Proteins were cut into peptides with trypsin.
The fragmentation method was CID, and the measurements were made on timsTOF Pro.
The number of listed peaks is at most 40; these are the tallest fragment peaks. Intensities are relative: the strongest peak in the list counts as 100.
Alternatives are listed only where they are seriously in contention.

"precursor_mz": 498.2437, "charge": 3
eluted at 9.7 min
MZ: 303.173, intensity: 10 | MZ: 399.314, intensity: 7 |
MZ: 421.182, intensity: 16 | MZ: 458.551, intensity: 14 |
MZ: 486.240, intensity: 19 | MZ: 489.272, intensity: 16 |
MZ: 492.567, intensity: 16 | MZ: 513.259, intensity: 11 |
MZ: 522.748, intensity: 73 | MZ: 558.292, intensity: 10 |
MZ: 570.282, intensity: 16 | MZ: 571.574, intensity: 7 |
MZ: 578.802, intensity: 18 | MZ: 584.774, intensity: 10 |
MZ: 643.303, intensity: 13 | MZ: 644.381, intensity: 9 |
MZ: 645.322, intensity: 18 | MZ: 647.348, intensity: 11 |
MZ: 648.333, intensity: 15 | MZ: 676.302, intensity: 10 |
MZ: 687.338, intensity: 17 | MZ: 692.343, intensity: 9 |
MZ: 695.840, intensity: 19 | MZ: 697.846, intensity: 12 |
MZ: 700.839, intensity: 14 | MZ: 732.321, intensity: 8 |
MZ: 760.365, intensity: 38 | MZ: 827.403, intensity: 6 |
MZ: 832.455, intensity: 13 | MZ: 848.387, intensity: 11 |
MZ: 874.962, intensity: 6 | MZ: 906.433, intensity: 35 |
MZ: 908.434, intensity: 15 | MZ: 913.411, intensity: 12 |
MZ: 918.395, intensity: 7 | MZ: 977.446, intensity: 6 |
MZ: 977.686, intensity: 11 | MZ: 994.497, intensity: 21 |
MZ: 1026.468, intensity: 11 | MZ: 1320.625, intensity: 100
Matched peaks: [(303.173, "y2"), (645.322, "y5"), (760.365, "y6"), (522.748, "y8^2"), (1320.625, "y10"), (848.387, "b7"), (977.446, "b8"), (1026.468, "y8-18"), (570.282, "y9-18^2"), (687.338, "y11-18^2"), (492.567, "parent-17^3")]
Interpretation: TAYLHFN[Deamidated]ENVQR - fairly confident
Chemical formula: C66H97N19O21
Calculated mass: 1491.7106 Da
Backbone bonds with an ion: 6 of 11
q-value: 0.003
Order not shown by the fragments: T1-A2, Y3-L4, H5-F6, N9-V10, Q11-R12